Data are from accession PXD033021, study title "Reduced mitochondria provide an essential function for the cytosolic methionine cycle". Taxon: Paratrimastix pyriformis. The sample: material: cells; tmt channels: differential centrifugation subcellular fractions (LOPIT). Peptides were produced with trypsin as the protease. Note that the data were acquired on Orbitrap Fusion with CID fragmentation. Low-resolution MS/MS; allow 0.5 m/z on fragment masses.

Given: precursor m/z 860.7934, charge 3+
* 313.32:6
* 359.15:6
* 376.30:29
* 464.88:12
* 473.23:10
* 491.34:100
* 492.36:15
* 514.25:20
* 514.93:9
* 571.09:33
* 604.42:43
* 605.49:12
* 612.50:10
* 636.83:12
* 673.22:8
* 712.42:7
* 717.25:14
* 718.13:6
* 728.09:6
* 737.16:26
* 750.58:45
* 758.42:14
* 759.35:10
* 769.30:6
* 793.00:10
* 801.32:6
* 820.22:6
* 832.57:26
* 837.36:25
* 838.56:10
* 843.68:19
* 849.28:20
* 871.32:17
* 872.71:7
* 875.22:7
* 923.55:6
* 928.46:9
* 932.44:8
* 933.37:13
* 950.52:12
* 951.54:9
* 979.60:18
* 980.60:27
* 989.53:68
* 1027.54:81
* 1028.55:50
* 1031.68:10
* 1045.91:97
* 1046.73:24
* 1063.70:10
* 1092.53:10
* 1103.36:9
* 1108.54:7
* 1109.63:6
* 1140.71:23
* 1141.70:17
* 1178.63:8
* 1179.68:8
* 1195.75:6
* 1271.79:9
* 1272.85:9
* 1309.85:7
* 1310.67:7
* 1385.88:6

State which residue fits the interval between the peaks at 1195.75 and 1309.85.
The step is 114.10; asparagine (N) has residue mass 114.04 and matches it.

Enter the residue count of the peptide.
19 residues in total.

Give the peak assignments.
376.30 -> y1, 491.34 -> y2, 604.42 -> y3, 832.57 -> y5, 979.60 -> y6, 1108.54 -> y7, 1195.75 -> y8, 1309.85 -> y9, 758.42 -> b5, 928.46 -> b7, 464.88 -> b7++, 1027.54 -> b8, 1140.71 -> b9, 571.09 -> b9++, 1271.79 -> b10, 636.83 -> b10++, 1385.88 -> b11, 737.16 -> b12++, 801.32 -> b13++, 875.22 -> b14++, 932.44 -> b15++, 1045.91 -> b17++, 1103.36 -> b18++, 473.23 -> y2-H2O, 1178.63 -> y8-NH3, 728.09 -> b12-H2O++, 923.55 -> b15-H2O++, 492.36 -> y2 isotope, 605.49 -> y3 isotope, 1028.55 -> b8 isotope, 1109.63 -> y7 isotope, 1141.70 -> b9 isotope, 1179.68 -> y8-NH3 isotope

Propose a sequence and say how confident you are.
(tmt)-GQEDVLGVLMNSEFDLIDK(tmt) [99%]

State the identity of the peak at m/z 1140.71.
mz=1140.71; ion=b9; description=the first 9 residues (GQEDVLGVL), charge 1+

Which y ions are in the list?
y1, y2, y3, y5, y6, y7, y8 and y9.

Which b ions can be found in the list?
b5, b7, b8, b9, b10, b11, b12, b13, b14, b15, b17 and b18.

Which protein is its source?
Eukaryotic translation initiation factor 4G (PAPYR_1561, A0ABQ8URW8), residues 1130 to 1148.